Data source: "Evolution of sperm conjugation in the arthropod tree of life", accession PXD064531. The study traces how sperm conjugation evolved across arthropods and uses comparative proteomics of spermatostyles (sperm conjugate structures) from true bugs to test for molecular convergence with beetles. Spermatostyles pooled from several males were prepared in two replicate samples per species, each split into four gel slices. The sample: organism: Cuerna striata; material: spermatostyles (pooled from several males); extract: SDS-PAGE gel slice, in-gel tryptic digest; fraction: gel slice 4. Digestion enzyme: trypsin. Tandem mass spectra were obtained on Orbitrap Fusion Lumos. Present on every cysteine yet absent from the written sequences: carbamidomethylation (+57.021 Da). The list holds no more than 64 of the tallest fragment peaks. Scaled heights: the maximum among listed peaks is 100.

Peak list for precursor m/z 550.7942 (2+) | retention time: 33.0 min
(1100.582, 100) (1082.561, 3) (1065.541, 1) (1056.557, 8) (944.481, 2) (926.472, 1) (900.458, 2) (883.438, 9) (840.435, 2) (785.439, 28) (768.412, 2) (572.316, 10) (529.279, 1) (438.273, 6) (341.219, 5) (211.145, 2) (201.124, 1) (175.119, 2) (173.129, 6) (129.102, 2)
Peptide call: TVDGRPVSGGR
Confidence: fairly confident, 90%
Calculated monoisotopic mass: 1099.5734 Da
Intensity explained: 84%
Protein match: Uncharacterized protein (g.18630, A0A1B6FTU5)
Measured neutral mass: 1099.574 Da
Residues whose order the peaks leave open: T1-V2, G4-R5, P6-G10
Marked peaks: parent 1100.58 | y8 785.44 | y6 572.32 | y9-NH3 883.44 | a2 173.13 | y8-NH3 768.41 | y1 175.12 | y9 900.46 | b5 529.28 | b10 926.47 | b2 201.12